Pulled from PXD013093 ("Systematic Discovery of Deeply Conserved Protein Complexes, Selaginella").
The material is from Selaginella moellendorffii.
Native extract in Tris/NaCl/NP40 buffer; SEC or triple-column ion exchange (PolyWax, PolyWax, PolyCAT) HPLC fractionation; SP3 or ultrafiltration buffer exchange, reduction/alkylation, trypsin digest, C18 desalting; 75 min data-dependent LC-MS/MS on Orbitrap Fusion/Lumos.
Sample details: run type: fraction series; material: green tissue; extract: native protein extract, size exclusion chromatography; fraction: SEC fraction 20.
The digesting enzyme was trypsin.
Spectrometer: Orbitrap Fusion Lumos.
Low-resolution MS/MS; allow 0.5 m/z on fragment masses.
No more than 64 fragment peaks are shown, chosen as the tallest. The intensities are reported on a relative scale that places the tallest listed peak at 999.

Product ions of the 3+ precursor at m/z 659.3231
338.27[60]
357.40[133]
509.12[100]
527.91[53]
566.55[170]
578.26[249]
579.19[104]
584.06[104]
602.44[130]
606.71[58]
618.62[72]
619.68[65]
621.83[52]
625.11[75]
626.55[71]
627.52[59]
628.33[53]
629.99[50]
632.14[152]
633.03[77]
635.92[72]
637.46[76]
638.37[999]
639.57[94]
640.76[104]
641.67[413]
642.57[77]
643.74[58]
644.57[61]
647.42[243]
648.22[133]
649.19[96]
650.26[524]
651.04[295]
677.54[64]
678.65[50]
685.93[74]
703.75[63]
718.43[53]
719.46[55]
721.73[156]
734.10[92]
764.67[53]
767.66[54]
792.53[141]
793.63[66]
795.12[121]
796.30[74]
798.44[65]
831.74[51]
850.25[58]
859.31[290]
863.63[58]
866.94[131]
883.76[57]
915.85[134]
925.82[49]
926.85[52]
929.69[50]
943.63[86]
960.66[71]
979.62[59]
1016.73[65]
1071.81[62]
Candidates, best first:
#1 AREDM(+15.99)VIESHDAAFQIK - 0.99
Modifications: oxidation on M5
Monoisotopic mass: 1974.9469 Da
Matched intensity: 30%
Cleavages seen: 10 of 16
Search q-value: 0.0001
Neutral mass: 1974.947 Da
Order not shown by the fragments: A1-E3, D4-V6, I7-E8, S9-H10
Ions assigned:
- 792.53: y7+
- 509.12: y9++
- 357.40: b3+
- 718.43: b6+
- 650.26: b11++
- 685.93: b12++
- 721.73: b13++
- 795.12: b14++
- 859.31: b15++
- 915.85: b16++
- 584.06: b10-H2O++ or y15+++
- 641.67: b11-H2O++ or b11-NH3++
- 793.63: y7+ isotope